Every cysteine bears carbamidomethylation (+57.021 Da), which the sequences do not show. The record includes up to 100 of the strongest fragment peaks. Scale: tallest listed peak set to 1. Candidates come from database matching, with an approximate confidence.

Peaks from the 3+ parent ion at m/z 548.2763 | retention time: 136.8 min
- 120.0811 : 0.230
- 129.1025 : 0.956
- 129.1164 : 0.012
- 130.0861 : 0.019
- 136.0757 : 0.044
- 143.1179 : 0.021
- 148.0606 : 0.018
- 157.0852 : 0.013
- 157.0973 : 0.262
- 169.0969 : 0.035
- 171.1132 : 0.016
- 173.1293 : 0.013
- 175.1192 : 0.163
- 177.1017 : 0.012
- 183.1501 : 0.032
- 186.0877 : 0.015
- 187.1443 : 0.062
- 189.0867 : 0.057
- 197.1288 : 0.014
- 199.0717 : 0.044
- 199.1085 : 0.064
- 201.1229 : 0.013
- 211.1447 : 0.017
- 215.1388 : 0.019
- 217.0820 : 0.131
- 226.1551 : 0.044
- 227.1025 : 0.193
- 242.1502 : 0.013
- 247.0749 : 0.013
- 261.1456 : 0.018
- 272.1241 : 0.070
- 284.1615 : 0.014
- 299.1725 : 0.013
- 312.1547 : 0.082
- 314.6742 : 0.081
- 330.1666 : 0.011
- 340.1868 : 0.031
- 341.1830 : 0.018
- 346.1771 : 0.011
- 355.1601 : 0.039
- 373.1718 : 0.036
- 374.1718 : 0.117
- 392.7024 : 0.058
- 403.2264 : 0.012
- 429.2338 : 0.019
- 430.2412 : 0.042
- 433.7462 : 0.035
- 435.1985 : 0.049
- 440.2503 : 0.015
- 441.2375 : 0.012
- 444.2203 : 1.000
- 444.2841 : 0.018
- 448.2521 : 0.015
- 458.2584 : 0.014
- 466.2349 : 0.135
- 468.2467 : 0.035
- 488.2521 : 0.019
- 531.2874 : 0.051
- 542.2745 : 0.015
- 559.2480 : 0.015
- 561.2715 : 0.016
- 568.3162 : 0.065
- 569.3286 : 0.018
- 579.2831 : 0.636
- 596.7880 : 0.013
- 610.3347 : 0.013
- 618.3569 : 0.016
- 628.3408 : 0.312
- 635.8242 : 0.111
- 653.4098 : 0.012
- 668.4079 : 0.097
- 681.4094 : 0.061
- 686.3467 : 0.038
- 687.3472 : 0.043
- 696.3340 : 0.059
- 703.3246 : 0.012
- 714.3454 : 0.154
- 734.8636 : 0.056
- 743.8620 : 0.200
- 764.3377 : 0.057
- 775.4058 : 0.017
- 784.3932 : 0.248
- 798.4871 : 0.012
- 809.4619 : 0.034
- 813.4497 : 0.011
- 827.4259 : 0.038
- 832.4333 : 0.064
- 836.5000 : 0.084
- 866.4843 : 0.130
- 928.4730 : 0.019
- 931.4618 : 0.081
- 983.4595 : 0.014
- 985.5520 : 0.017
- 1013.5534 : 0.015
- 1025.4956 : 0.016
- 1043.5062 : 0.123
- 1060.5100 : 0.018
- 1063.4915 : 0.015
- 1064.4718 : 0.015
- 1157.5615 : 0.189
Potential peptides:
  GVDTLPEFPKDPGDR 0.99
Chemical formula: C72H111N19O25
Intensity explained: 73%
Backbone bonds with an ion: 11 of 14
Neutral mass: 1641.807 Da
Peptide ends: one end was not made by the enzyme
Stretches of unproven order: G1-V2, P12-D14
Interpreted peaks: {"immonium F": 120.0811, "a(2)": 129.1025, "b(2)": 157.0973, "y(1)": 175.1192, "internal LP-CO": 183.1501, "internal TL-CO": 187.1443, "internal DT-CO": 189.0867, "internal TL-H2O": 197.1288, "internal DT-H2O": 199.0717, "internal PE-CO": 199.1085, "internal LP": 211.1447, "internal TL": 215.1388, "internal DT": 217.0820, "internal PK": 226.1551, "internal PE": 227.1025, "b(3)": 272.1241, "internal DTL-H2O": 312.1547, "internal DTL": 330.1666, "internal LPE": 340.1868, "internal PKD": 341.1830, "b(4)-H2O": 355.1601, "b(4)": 373.1718, "internal PEF": 374.1718, "y(7)++": 392.7024, "internal VDTL": 429.2338, "internal TLPE": 441.2375, "y(4)": 444.2203, "y(8)++": 466.2349, "b(5)-H2O": 468.2467, "internal FPKD": 488.2521, "prec-H2O+++": 542.2745, "y(5)": 559.2480, "y(10)++": 579.2831, "y(11)++": 635.8242, "y(12)++": 686.3467, "y(6)": 687.3472, "internal PEFPKD": 714.3454, "y(13)++": 743.8620, "y(7)": 784.3932, "y(8)": 931.4618, "y(9)": 1060.5100, "y(10)": 1157.5615}

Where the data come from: Protease used: trypsin. Fragmentation by HCD; spectra measured on Q Exactive.